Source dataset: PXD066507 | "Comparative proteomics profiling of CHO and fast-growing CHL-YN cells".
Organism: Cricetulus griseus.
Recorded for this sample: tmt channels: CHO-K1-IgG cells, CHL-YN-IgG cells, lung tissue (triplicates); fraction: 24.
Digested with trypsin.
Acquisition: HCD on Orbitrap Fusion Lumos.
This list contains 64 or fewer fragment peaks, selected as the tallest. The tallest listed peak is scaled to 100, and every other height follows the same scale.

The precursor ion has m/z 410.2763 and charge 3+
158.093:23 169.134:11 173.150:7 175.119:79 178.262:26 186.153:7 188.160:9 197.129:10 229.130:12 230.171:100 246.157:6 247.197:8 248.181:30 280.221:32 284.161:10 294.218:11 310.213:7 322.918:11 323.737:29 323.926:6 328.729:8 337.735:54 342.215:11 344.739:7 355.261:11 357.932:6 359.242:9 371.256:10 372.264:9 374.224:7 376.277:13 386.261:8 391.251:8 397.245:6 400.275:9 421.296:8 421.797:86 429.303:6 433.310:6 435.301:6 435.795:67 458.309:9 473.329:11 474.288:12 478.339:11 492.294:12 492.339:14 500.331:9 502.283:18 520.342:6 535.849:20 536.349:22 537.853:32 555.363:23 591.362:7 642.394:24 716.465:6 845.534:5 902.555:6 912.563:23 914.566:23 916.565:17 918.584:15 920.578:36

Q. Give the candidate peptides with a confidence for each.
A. (+229.16)-K(+229.16)SPVLAR
Estimated confidence: almost certain

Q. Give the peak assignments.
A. {"158.093": "y1-NH3", "175.119": "y1", "229.130": "y2-NH3", "230.171": "whole tag", "246.157": "y2", "284.161": "internal-SPV", "294.218": "b1²⁺", "310.213": "internal-PVL", "328.729": "b2-H2O²⁺", "337.735": "b2²⁺", "342.215": "y3-NH3", "359.242": "y3", "386.261": "b3²⁺", "397.245": "internal-SPVL", "435.795": "b4²⁺", "458.309": "y4", "492.339": "b5²⁺", "555.363": "y5", "642.394": "y6"}

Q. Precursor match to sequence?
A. From the calculated m/z, 410.2762, an error of +0.1 ppm follows.

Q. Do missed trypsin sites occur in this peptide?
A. 1 in total, after K1.

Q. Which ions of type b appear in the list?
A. b1, b2, b3, b4 and b5.